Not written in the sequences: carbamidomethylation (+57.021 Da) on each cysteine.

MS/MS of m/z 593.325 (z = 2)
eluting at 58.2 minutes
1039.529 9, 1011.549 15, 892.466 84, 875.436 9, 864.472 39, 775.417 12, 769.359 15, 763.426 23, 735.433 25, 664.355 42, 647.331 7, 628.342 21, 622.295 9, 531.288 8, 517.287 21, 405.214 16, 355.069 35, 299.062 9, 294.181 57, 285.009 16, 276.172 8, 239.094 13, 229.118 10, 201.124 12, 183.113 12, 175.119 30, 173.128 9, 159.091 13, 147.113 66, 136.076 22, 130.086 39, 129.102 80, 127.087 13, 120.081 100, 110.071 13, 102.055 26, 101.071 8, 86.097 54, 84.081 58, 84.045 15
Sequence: RNFVFVEFK, probability 99%
Modified residues: none
Molecular formula: C58H84N14O13
Theoretical neutral mass: 1184.6342 Da
Share of listed intensity explained: 69%
Observed mass: 1184.635 Da
Order not shown by the fragments: R1-V4
Annotation: y1 147.113, y2 294.181, b4 517.287, b5 664.355, b6 763.426, b7 892.466, b8 1039.529, y1-H2O 129.102, y1-NH3 130.086, y2-H2O 276.172, y3-H2O 405.214, b5-NH3 647.331, b7-NH3 875.436, a6 735.433, a7 864.472, int VE-CO 201.124, int VE 229.118, E-H2O immonium 84.045, K-NH3 immonium 84.081, E immonium 102.055, F immonium 120.081

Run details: Source organism: Dreissena polymorpha. Proteolytic enzyme: trypsin. The data come from Q Exactive.